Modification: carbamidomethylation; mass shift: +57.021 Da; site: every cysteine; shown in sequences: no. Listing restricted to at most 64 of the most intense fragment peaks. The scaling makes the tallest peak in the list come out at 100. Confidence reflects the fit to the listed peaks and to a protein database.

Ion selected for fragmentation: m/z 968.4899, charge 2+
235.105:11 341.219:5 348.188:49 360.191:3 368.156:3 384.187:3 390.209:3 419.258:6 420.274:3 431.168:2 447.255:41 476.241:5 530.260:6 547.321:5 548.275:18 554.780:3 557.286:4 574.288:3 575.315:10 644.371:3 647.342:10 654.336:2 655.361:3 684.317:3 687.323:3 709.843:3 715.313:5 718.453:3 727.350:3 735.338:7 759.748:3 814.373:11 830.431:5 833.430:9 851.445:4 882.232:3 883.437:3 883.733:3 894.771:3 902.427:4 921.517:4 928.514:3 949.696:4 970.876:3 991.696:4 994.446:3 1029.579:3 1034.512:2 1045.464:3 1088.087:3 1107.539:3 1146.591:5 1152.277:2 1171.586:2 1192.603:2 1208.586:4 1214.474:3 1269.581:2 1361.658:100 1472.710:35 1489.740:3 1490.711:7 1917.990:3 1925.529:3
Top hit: SFLVQPGTLCWVTGWGK
Posterior probability: 99%
Competing matches: nothing close
Modifications: only the fixed ones
Molecular formula: C91H134N22O23S
Calculated mass: 1934.9713 Da
Error: -3.1 ppm
Explained intensity: 67%
Backbone bonds with an ion: 10 of 16
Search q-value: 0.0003
Protein: Serine protease 44 (Prss44, Q402U7)
Location: 222-238
Species: Mus musculus
Precursor neutral mass: 1934.965 Da
Order taken from the database: S1-F2, P6-T8, L9-C10, W15-K17
Explained peaks:
235.105 11 b2+
341.219 5 none
348.188 49 b3+
360.191 3 none
368.156 3 none
384.187 3 internal-QPGT
390.209 3 y3+
419.258 6 a4+
420.274 3 none
431.168 2 none
447.255 41 b4+
476.241 5 none
530.260 6 y5-H2O+
547.321 5 a5+
548.275 18 y5+
554.780 3 none
557.286 4 none
574.288 3 none
575.315 10 b5+
644.371 3 none
647.342 10 y6+
654.336 2 none
655.361 3 none
684.317 3 none
687.323 3 none
709.843 3 none
715.313 5 internal-PGTLCW
718.453 3 none
727.350 3 none
735.338 7 none
759.748 3 none
814.373 11 none
830.431 5 b8+
833.430 9 y7+
851.445 4 y15++
882.232 3 none
883.437 3 none
883.733 3 none
894.771 3 none
902.427 4 none
921.517 4 none
928.514 3 none
949.696 4 none
970.876 3 none
991.696 4 none
994.446 3 none
1029.579 3 none
1034.512 2 none
1045.464 3 none
1088.087 3 none
1107.539 3 none
1146.591 5 none
1152.277 2 none
1171.586 2 none
1192.603 2 none
1208.586 4 none
1214.474 3 none
1269.581 2 none
1361.658 100 y12+
1472.710 35 b13-NH3+
1489.740 3 b13+
1490.711 7 none
1917.990 3 none
1925.529 3 none

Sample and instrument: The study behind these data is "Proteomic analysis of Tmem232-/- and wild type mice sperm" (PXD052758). Taxon: Mus musculus. Conditions of this sample: material: sperm from caudal epididymis; time: 8 weeks old; multiplexed genotypes: Tmem232 knockout and wild type. Digest: trypsin. Instrument = timsTOF Pro. Processing: isotope clusters collapsed and converted to charge 1; other peaks left as measured.